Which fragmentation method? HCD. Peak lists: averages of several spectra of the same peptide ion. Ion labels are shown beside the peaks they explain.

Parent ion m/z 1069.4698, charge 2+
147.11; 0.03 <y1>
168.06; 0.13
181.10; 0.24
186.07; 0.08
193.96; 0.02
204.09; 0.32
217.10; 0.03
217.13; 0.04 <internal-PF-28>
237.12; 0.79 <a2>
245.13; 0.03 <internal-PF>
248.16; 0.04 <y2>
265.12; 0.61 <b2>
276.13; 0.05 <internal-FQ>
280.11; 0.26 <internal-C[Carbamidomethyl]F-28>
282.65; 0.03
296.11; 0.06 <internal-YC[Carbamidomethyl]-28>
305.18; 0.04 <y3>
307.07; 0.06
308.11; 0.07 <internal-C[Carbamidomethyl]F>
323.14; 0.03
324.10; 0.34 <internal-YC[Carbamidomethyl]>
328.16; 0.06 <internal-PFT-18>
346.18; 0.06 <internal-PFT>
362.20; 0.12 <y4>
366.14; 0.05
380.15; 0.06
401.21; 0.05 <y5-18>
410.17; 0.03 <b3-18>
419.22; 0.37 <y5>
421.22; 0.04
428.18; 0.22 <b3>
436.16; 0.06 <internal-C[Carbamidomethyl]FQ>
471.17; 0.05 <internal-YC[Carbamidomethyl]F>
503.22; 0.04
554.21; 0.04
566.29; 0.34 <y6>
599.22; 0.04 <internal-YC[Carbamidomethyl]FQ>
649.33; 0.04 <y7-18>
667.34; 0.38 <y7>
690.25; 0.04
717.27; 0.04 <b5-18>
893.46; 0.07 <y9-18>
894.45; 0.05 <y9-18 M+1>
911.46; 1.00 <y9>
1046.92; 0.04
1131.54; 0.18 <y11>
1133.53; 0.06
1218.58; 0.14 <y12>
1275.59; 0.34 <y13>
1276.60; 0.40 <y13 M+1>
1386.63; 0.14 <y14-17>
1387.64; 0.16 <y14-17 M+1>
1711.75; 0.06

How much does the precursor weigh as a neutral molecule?
Evaluating 2 × (m/z − 1.00728) gives 2136.925 Da.

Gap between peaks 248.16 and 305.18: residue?
The distance between the peaks is 57.02, which fits the residue mass of glycine (G), 57.02.

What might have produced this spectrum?
TYYC[Carbamidomethyl]FQGSGYPFTFGGGTK
Posterior probability: 0.99

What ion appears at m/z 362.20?
At m/z 362.20: y4, corresponding to the last 4 residues (GGTK), charge 1+.